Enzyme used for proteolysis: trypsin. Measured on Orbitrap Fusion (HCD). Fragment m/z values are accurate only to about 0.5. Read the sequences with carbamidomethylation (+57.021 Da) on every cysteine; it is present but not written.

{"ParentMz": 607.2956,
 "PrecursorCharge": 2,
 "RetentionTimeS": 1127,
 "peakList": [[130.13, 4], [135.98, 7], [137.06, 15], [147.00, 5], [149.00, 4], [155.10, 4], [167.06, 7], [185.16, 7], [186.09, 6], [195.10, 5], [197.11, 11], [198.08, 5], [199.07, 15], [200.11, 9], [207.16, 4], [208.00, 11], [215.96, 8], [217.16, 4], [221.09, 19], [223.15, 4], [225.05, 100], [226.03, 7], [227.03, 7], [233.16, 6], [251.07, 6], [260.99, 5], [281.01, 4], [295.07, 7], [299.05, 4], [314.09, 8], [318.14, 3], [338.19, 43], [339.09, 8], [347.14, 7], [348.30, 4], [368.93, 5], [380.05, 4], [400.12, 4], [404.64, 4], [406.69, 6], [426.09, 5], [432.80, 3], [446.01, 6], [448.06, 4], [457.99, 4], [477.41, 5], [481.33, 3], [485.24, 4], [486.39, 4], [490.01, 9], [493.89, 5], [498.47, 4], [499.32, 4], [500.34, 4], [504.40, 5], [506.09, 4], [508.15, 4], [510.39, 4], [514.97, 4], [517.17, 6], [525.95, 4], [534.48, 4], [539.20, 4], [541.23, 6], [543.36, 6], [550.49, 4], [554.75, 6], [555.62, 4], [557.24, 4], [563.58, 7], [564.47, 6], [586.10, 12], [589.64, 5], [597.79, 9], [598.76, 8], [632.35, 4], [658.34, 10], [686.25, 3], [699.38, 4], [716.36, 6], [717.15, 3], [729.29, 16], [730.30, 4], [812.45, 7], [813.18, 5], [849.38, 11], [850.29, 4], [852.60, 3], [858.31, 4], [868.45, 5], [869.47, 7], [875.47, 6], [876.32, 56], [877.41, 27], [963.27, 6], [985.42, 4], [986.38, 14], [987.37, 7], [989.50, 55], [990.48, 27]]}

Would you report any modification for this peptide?
Yes, as follows: a heavy SILAC label on R10.

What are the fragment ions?
mz,ion
167.06,y1-H2O
185.16,y1
197.11,a2
208.00,b2-NH3
225.05,b2
314.09,y2
338.19,b3
485.24,b4
557.24,y4
658.34,y5
729.29,y6
730.30,y6 iso1
858.31,y7-H2O
876.32,y7
877.41,y7 iso1
989.50,y8
990.48,y8 iso1

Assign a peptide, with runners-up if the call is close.
SHIFATNEER(+10)
ID confidence: very strong, 99%